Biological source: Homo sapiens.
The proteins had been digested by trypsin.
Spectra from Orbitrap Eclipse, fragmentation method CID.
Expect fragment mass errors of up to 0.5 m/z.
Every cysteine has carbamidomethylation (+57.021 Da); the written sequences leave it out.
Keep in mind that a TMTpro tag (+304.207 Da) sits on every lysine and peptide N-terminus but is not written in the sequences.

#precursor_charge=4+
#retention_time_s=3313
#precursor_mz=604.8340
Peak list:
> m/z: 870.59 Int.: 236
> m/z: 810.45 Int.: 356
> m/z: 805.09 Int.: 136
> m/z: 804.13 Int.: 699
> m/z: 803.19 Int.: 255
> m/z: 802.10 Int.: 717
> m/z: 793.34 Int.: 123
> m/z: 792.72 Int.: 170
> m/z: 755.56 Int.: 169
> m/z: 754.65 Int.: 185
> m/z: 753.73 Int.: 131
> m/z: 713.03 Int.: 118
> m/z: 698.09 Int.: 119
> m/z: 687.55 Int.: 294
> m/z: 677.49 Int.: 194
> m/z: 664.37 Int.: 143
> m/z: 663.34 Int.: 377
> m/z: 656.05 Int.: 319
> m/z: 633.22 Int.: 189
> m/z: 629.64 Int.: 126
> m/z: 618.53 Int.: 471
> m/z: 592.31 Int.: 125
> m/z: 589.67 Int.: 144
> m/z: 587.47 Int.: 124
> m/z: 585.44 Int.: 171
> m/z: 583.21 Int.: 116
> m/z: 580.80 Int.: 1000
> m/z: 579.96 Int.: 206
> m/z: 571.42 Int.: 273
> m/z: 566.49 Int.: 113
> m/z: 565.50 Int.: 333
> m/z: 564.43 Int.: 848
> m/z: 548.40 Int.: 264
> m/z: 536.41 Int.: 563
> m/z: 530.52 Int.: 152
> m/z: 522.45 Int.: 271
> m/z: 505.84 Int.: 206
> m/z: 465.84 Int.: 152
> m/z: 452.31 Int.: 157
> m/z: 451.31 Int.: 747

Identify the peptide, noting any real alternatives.
SEAAFPDHVDTQHLIK - secure

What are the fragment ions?
  451.31 y1
  452.31 y1+i
  522.45 y6^2
  536.41 y11^3
  564.43 y2
  565.50 y2+i
  592.31 b3
  618.53 b14^3
  629.64 y8^2 or b9^2
  656.05 b15^3
  663.34 b4
  664.37 b4+i
  677.49 y3
  687.55 b10^2
  698.09 y9^2
  802.10 b12^2
  804.13 y11^2
  810.45 b5
  870.59 b13^2

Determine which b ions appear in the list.
b3, b4, b5, b10, b12, b13, b14 and b15.

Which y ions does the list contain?
y1, y2, y3, y6, y9 and y11.